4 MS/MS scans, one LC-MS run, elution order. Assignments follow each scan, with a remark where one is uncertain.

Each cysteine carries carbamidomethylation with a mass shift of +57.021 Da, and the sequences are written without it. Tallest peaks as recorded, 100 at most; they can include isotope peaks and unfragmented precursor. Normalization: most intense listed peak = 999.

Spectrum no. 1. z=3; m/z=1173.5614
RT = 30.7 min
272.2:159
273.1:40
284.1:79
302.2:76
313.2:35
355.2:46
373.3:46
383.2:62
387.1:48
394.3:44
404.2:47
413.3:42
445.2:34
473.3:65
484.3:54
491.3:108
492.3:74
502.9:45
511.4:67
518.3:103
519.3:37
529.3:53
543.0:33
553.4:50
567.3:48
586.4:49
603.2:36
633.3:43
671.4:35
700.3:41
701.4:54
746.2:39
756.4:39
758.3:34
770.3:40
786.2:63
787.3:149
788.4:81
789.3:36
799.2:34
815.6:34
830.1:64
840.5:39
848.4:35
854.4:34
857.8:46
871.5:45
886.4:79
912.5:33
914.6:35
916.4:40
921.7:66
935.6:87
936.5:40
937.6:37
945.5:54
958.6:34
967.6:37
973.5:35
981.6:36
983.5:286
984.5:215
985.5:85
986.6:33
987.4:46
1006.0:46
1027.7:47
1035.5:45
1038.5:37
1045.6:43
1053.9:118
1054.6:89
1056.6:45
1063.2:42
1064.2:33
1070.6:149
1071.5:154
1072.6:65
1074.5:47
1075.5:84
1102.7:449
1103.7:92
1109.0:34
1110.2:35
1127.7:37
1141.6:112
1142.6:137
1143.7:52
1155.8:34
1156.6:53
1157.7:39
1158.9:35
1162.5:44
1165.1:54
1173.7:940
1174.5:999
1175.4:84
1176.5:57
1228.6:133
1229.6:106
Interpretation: unassigned

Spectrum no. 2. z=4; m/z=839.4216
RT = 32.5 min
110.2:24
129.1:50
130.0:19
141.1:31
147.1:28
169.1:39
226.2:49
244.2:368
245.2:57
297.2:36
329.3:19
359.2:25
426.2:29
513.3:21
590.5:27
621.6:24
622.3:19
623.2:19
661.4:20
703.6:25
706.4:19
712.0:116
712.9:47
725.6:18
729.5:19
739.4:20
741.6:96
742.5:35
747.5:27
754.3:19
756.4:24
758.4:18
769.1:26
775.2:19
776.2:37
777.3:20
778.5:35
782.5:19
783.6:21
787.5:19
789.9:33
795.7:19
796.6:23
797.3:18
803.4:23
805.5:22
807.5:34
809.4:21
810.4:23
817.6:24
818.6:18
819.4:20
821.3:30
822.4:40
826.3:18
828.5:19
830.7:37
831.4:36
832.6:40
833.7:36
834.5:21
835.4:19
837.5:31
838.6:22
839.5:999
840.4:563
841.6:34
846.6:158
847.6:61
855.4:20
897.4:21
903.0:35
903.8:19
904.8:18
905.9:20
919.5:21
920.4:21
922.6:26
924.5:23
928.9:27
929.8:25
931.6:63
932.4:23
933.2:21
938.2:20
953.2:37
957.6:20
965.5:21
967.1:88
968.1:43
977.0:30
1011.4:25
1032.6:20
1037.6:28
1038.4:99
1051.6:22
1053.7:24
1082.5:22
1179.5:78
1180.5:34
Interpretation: PAQESQDVSGSRPAAPLIGAPANSEDTHLVDPK (99%)
PTMs: none | Theoretical neutral mass: 3353.6488 Da | Explained intensity: 28% | Cleavages seen: 16 of 32 | Termini: one end was not made by the enzyme
Peak labels: 110.2 (Imm-H); 129.1 (y1-H2O); 141.1 (a2); 147.1 (y1); 169.1 (b2); 226.2 (y2-H2O); 244.2 (y2); 297.2 (b3); 359.2 (y3); 426.2 (b4); 513.3 (b5); 712.0 (y13^2+); 741.6 (b15^2+); 756.4 (b7); 776.2 (y15^2+); 789.9 (b16^2+); 809.4 (y7); 832.6 (y16^2+); 846.6 (b17^2+); 855.4 (b8); 903.0 (b18^2+); 931.6 (b19^2+); 967.1 (b20^2+)

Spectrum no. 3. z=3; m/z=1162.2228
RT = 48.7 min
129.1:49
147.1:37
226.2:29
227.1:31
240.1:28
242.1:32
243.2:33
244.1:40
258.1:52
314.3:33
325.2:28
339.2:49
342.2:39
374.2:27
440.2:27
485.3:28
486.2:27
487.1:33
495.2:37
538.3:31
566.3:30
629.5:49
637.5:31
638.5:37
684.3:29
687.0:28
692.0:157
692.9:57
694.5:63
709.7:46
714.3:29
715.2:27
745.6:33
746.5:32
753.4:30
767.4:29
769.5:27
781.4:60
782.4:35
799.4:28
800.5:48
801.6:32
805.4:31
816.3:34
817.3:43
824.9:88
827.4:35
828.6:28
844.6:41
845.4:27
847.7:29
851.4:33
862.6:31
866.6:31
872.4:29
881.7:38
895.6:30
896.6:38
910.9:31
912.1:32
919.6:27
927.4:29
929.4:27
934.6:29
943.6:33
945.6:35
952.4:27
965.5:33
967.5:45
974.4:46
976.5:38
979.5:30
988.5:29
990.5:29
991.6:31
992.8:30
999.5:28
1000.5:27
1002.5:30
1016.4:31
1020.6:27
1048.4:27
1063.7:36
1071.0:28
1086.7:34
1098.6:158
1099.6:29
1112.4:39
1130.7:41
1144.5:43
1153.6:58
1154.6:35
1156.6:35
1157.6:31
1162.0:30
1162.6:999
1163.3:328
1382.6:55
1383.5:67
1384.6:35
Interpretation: EQPLKGEIESYLMELQGGVPSSSQDSQASSSSK via the M+1 peak (45%); EQPLKGEIESYLMELQGGVPSSSQ[+0.9840]DSQASSSSK (10%)
Peak labels (best match): 129.1 (y1-H2O); 147.1 (y1); 240.1 (b2-H2O); 258.1 (b2); 495.2 (y5); 566.3 (y6); 692.0 (y14^2+); 694.5 (y7); 781.4 (y8); 862.6 (y18^2+); 895.6 (b8); 896.6 (y9); 1382.6 (y14)

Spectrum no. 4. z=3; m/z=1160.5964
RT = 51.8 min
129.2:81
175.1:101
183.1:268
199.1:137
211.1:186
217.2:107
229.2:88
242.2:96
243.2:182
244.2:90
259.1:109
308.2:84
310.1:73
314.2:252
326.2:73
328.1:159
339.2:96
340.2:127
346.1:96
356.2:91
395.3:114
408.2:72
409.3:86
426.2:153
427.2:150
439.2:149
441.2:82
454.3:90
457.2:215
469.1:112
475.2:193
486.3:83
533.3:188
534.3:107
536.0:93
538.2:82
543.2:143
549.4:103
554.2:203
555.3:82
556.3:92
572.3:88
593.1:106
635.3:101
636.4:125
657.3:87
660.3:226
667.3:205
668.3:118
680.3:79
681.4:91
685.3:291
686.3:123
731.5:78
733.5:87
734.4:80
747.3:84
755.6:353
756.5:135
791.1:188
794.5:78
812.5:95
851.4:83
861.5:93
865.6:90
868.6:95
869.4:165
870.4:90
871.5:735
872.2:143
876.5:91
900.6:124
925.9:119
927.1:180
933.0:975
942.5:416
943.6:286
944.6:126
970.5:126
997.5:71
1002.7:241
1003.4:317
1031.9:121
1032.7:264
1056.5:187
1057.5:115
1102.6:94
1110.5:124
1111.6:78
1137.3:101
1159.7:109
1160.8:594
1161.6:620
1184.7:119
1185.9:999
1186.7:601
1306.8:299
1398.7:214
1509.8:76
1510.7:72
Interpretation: unidentified

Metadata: Conditions of this sample: run type: standard; material: synthetic tryptic peptide pool. The instrument was Orbitrap Fusion ETD, and the fragmentation method was HCD. Expect fragment mass errors of up to 0.5 m/z. The sample consists of synthetic peptides.